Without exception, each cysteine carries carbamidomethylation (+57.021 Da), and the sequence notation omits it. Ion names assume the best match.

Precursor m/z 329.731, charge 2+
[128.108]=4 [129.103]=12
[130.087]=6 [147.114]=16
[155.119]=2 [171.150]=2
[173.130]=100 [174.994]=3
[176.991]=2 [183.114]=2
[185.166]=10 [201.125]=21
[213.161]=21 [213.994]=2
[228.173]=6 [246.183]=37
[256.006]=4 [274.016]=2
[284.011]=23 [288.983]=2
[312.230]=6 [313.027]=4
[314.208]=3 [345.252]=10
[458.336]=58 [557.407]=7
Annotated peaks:
mz,ion
173.130,a2
458.336,y4
246.183,y2
201.125,b2
213.161,VL internal
147.114,y1
129.103,y1-H2O
185.166,VL-CO internal
345.252,y3
557.407,y5
228.173,y2-H2O
130.087,y1-NH3
312.230,VLV internal
314.208,b3
183.114,b2-H2O
Candidates, best first:
- TVLVVK [95%]
Theoretical neutral mass: 657.4425 Da | Cleavages seen: 5 of 5 | Order not fixed by the main ion series: none

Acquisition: Biological source: Homo sapiens. Enzymatic digestion was performed using trypsin. The spectra were recorded with HCD fragmentation.